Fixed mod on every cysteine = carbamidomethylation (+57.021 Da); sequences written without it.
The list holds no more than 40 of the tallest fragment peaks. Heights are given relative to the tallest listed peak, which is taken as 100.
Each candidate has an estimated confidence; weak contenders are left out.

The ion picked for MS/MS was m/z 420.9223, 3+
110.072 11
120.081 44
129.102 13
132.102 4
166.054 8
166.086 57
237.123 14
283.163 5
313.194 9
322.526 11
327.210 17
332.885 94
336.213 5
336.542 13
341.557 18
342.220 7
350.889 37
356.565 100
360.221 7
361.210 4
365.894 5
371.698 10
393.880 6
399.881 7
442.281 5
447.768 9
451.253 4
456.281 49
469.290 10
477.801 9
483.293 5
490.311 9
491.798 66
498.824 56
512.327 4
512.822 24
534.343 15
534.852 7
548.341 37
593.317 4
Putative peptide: RVRGVKTNIAF, 90%
Mods: none | Formula: C56H97N19O14 | Calculated mass: 1259.7462 Da | Precursor mass error: -0.9 ppm | Bond coverage: 3 of 10 | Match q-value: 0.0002 | Taxon: Homo sapiens
Fragment matches: y1 (166.086); b8++ (456.281); b2-NH3++ (120.081); b10++ (548.341); b9++ (512.822); y2 (237.123); b8-NH3++ (447.768)

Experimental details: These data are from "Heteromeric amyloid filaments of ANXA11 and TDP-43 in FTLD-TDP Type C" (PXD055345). The biological source of the sample is Homo sapiens. Conditions of this sample: material: prefrontal cortex, sarkosyl-insoluble filament extract; clinical group: FTLD-TDP type C; extract: sarkosyl-insoluble, chymotrypsin digest; fraction: 4. The digestion used chymotrypsin. Instrument used: Q Exactive Plus. Fragmentation used: HCD.